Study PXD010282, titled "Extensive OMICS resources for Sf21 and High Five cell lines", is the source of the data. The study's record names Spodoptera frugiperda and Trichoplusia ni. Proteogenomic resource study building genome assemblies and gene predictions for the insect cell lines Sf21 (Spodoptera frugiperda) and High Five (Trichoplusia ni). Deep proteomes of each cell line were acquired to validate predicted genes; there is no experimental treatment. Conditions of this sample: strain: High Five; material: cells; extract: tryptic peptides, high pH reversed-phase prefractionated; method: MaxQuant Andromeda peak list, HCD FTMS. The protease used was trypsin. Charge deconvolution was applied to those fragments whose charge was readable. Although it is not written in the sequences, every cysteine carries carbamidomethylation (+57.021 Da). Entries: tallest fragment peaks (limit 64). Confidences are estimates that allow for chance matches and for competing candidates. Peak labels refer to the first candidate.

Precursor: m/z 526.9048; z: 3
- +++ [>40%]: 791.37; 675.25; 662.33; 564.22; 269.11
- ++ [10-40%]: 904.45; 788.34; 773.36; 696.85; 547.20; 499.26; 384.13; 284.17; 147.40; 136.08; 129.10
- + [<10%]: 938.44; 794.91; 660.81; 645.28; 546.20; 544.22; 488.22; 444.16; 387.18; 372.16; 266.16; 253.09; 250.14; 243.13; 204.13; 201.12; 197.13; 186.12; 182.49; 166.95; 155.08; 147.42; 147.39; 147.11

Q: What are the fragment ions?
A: 147.11 [y1]; 284.17 [y2]; 499.26 [y4]; 250.14 [y4++]; 662.33 [y5]; 791.37 [y6]; 904.45 [y7]; 269.11 [b2]; 384.13 [b3]; 547.20 [b4]; 675.25 [b5]; 788.34 [b6]; 129.10 [y1-H2O]; 266.16 [y2-H2O]; 773.36 [y6-H2O]; 387.18 [y6-H2O++]; 243.13 [internal IE]; 253.09 [internal HD]; 136.08 [Y immonium]

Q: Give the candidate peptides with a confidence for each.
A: MHDYQIEYTNHK - confident

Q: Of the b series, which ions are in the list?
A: b2, b3, b4, b5 and b6.

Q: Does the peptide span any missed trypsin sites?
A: Missed cleavages: none.